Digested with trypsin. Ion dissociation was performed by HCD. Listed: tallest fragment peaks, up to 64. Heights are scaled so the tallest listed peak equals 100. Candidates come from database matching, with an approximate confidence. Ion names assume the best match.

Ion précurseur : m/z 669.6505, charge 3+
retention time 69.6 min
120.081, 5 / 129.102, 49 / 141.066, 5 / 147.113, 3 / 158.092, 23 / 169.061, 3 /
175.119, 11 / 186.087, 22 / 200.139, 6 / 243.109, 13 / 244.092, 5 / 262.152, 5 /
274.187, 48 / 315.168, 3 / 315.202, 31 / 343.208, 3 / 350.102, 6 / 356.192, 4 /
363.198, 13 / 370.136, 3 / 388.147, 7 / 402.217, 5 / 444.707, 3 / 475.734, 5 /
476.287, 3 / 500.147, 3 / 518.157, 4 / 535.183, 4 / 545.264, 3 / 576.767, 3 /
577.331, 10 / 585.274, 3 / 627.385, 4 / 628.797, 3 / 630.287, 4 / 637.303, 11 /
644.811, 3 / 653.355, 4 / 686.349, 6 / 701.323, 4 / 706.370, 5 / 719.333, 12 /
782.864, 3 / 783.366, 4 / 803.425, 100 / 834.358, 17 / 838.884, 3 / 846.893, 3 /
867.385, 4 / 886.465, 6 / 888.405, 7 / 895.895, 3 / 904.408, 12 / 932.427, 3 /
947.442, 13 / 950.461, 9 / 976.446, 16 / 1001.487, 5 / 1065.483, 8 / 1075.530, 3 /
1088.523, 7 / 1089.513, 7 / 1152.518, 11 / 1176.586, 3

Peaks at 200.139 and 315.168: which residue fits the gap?
Subtraction gives 115.029, which matches the residue mass of aspartate (D) (115.027).

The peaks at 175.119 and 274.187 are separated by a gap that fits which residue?
The gap amounts to 99.068; the matching residue is valine (V) at residue mass 99.068.

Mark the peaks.
175.119 [y1 +R]; 274.187 [y2 +V]; 719.333 [y6]; 834.358 [y7 +D]; 947.442 [y8 +I]; 1075.530 [y9 +K]; 1176.586 [y10 +T]; 782.864 [y13(2+) +MEQ]; 846.893 [y14(2+) +Q]; 904.408 [y15(2+) +D]; 200.139 [b2 +AK]; 315.168 [b3 +D]; 644.811 [b11(2+)]; 867.385 [b15(2+)]; 158.092 [y1-NH3]; 701.323 [y6-H2O]; 895.895 [y15-NH3(2+)]; 783.366 [y13(2+) iso1]

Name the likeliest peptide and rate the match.
1. AKDQMEQTKIDNESDVR (confidence 0.99)

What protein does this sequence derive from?
Disks large-associated protein 5 (DLGAP5, Q15398), residues 157 to 173.

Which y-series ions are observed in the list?
y1, y2, y6, y7, y8, y9, y10, y13, y14 and y15.